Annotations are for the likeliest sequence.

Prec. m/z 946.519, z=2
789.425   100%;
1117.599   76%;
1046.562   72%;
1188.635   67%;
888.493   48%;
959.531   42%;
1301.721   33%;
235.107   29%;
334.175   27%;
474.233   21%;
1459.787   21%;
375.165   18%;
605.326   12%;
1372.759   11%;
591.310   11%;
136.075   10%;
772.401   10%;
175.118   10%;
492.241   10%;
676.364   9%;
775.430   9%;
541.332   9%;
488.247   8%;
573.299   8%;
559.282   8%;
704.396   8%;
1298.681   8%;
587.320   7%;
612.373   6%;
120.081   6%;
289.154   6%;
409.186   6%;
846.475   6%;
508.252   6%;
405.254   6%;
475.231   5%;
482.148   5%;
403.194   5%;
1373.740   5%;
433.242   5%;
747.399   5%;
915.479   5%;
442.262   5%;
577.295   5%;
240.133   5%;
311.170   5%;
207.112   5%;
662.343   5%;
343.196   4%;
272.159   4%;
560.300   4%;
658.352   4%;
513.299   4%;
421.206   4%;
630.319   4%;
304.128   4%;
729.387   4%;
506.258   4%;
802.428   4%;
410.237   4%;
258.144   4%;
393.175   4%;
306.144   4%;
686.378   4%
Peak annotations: 175.118 is y1 +R, 409.186 is y3 +M[Dioxidation]A, 508.252 is y4 +V, 789.425 is y7 +PAL, 888.493 is y8 +V, 959.531 is y9 +A, 1046.562 is y10 +S, 1117.599 is y11 +A, 1188.635 is y12 +A, 1301.721 is y13 +L, 1372.759 is y14 +A, 1459.787 is y15 +S, 235.107 is b2 +YA, 334.175 is b3 +V, 433.242 is b4 +V, 591.310 is b6 +SA, 704.396 is b7 +L, 775.430 is b8 +A, 846.475 is b9 +A, 772.401 is y7-17, 573.299 is b6-18, 686.378 is b7-18, 207.112 is a2, 240.133 is int(VSA-18), 258.144 is int(VSA), 272.159 is int(SAL), 343.196 is int(SALA), 136.075 is Y immonium
ID: YAVVSALAASAVPALVM[Dioxidation]AR
Assignment confidence: strong, 90%
Modified residues: dioxidation on M17; Molecular formula: C84H142N22O25S; Bonds covered: 14 of 18; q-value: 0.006; Species: Dictyostelium discoideum; Order not shown by the fragments: Y1-A2, P13-L15, M17-A18

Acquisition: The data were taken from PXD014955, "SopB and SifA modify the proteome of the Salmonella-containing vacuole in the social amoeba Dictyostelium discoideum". Organisms in this study: Dictyostelium discoideum and Salmonella enterica subsp. enterica serovar Typhimurium str. 14028S. Sample conditions: fraction: gel slice 6. Digestion protease: trypsin. Fragmentation by HCD; spectra measured on Q Exactive.